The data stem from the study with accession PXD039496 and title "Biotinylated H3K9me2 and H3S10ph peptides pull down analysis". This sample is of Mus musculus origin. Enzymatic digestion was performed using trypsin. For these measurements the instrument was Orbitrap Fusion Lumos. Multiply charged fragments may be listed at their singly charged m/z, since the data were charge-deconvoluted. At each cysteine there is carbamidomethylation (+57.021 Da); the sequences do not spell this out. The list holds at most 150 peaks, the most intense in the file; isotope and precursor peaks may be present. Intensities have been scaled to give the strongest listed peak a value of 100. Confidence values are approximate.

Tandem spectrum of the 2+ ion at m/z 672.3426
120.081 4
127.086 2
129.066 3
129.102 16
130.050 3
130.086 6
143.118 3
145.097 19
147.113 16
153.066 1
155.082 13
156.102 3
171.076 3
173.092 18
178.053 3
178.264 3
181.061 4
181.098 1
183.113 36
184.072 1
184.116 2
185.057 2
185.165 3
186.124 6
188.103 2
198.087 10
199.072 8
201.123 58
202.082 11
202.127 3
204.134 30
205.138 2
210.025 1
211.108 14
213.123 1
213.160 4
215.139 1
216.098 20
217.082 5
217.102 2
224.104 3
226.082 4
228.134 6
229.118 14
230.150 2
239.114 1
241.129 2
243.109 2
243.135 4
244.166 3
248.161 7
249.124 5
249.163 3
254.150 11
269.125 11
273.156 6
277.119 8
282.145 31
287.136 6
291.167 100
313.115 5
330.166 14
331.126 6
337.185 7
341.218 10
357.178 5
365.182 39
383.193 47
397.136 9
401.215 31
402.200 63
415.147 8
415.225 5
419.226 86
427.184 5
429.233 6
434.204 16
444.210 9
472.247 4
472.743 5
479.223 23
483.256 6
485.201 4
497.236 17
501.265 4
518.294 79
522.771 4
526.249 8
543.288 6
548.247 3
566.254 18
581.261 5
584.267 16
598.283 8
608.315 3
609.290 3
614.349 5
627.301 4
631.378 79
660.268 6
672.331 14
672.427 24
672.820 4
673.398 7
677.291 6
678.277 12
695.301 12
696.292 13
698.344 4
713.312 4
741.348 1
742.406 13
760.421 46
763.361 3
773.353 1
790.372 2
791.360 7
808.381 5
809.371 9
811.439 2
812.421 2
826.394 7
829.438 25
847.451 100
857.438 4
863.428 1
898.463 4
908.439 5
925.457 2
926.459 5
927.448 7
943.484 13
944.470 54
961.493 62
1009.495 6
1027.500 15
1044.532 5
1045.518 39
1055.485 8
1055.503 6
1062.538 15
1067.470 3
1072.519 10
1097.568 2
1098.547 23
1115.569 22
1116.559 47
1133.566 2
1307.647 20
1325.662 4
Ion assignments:
1044.532 y10
522.771 y10 2+
1115.569 y11 +A
229.118 b2 +EV
526.249 b5 +APE
627.301 b6 +T
926.459 b9 +EVA
1027.500 b10 +T
401.215 y4-NH3
472.247 y5-NH3
1097.568 y11-H2O
211.108 b2-H2O
282.145 b3-H2O
609.290 b6-H2O
908.439 b9-H2O
1009.495 b10-H2O
201.123 a2
202.127 a2 iso1
Suggested sequence: EVAPETEVATAAR [90%]
Matched intensity: 12% | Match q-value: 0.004 | Protein's organism: Mus musculus | Order not fixed by the main ion series: E1-V2, P4-E5, E7-A9, A11-R13